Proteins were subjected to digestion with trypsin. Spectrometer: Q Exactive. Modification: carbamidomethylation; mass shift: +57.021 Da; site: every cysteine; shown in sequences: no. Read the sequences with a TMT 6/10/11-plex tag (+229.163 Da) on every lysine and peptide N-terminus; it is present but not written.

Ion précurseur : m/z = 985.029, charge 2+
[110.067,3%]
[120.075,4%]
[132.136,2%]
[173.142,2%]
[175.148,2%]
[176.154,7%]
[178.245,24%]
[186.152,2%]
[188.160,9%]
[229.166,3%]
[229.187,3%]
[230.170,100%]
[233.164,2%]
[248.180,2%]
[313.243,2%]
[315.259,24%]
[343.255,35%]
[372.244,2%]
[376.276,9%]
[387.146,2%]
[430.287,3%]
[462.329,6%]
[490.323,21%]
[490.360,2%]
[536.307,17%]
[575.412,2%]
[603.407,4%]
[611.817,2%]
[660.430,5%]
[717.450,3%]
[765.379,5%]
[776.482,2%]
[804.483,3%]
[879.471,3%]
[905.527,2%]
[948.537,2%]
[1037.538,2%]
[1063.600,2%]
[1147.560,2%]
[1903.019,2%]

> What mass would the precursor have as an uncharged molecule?
Evaluating 2 × (m/z − 1.00728) gives 1968.043 Da.

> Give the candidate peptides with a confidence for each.
IFLGGSEGTLNDCK, 99%

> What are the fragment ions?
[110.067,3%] none
[120.075,4%] none
[132.136,2%] none
[173.142,2%] none
[175.148,2%] none
[176.154,7%] none
[178.245,24%] none
[186.152,2%] none
[188.160,9%] none
[229.166,3%] none
[229.187,3%] none
[230.170,100%] tag ion
[233.164,2%] none
[248.180,2%] none
[313.243,2%] none
[315.259,24%] a1
[343.255,35%] b1
[372.244,2%] none
[376.276,9%] y1
[387.146,2%] none
[430.287,3%] none
[462.329,6%] a2
[490.323,21%] b2
[490.360,2%] none
[536.307,17%] y2
[575.412,2%] a3
[603.407,4%] b3
[611.817,2%] none
[660.430,5%] b4
[717.450,3%] b5
[765.379,5%] y4
[776.482,2%] none
[804.483,3%] b6
[879.471,3%] none
[905.527,2%] none
[948.537,2%] none
[1037.538,2%] none
[1063.600,2%] none
[1147.560,2%] y8-H2O
[1903.019,2%] none

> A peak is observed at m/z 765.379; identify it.
m/z 765.379 is labelled y4, which refers to the last 4 residues (NDCK), charge 1+.

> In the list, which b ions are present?
b1, b2, b3, b4, b5 and b6.